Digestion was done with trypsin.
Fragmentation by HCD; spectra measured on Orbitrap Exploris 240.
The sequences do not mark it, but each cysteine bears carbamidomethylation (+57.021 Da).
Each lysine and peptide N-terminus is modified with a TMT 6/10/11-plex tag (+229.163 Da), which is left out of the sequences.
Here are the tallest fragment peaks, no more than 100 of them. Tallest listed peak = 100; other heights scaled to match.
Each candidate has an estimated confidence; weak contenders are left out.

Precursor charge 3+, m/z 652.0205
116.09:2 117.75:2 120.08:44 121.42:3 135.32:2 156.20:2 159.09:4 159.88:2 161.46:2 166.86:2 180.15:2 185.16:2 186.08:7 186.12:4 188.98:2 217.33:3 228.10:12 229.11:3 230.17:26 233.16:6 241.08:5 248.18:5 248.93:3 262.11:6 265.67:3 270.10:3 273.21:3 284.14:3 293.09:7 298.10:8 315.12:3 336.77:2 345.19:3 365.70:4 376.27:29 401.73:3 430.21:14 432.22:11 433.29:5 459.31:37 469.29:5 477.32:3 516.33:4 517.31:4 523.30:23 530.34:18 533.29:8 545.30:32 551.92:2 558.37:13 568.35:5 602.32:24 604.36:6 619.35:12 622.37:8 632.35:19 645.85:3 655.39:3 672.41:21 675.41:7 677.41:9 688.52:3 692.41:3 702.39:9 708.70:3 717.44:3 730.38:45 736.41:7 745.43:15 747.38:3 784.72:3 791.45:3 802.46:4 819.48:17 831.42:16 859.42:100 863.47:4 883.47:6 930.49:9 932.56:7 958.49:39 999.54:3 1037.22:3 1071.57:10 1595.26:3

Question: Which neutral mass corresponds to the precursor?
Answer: The m/z less the proton mass (1.00728), all multiplied by 3, is 1953.040 Da.

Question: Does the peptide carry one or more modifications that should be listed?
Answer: Yes, the peptide is modified: oxidation on M12.

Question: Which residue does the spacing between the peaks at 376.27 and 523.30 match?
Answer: The gap equals 147.03 and corresponds to methionine (M) with oxidation, which has a residue mass of 147.04.

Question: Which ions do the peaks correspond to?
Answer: imm. F (120.08), internal GQ (186.08), internal EV (229.11), whole tag (230.17), internal FN (262.11), internal GQE (315.12), b1 (345.19), y1 (376.27), b2 (432.22), y2-CH4SO (459.31), a3 (517.31), y2 (523.30), b3 (545.30), y3-CH4SO (558.37), b4 (602.32), y3-H2O (604.36), y3 (622.37), y4-CH4SO (672.41), a5 (702.39), b5 (730.38), y4 (736.41), y5-CH4SO (819.48), a6 (831.42), b6 (859.42), y5 (883.47), a7 (930.49), y6-CH4SO (932.56), b7 (958.49), b8 (1071.57)

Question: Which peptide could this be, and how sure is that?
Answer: DSLGQEVLFNVM[+15.9949]K 99%

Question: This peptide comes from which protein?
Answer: Ecotropic viral integration site 5 protein (Evi5, P97366), residues 220 to 232 (other genes whose proteins hold it: 1).

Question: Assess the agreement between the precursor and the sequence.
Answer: theoretical_mz=652.0288; error=-12.8 ppm.

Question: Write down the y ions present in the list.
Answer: y1, y2, y3, y4 and y5.

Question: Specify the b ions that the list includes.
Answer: b1, b2, b3, b4, b5, b6, b7 and b8.